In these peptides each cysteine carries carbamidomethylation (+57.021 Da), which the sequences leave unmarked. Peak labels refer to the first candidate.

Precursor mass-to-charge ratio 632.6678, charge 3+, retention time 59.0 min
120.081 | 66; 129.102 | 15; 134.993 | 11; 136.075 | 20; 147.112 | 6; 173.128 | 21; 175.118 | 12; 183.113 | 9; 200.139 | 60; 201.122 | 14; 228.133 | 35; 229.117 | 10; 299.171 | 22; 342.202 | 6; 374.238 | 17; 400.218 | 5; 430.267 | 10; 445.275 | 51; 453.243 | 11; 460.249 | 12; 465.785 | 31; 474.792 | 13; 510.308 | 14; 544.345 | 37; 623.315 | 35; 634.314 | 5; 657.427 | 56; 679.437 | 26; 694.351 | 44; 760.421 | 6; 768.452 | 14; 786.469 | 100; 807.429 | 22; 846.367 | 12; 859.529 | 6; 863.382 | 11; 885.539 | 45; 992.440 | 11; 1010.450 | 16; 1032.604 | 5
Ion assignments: {"147.11": "y1+", "374.24": "y3+", "445.28": "y4+", "544.35": "y5+", "657.43": "y6+", "786.47": "y7+", "885.54": "y8+", "1032.60": "y9+", "228.13": "b2+", "299.17": "b3+", "400.22": "b4+", "634.31": "b6+", "863.38": "b8+", "1010.45": "b9+", "129.10": "y1-H2O+", "768.45": "y7-H2O+", "453.24": "b5-H2O+", "846.37": "b8-NH3+", "992.44": "b9-H2O+", "200.14": "a2+", "201.12": "int VE-CO", "229.12": "int VE", "342.20": "int VEL", "120.08": "imm(F)", "136.08": "imm(Y)"}
Top hit: NLATAYDNFVELVANLK as its M+1 isotope
Estimated confidence: 90%
Lower-ranked matches: none
Chemical formula: C86H135N21O27; Theoretical neutral mass: 1893.9836 Da; Explained intensity: 71%; Bond coverage: 12 of 16; Protein match: Programmed cell death 6-interacting protein (PDCD6IP, Q8WUM4); Taxon: Homo sapiens; Stretches of unproven order: N1-L2, A5-Y6, D7-N8, N15-L16

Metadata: In terms of species, the sample is from Homo sapiens. Digestion was done with trypsin. The technique used to fragment the peptides was HCD.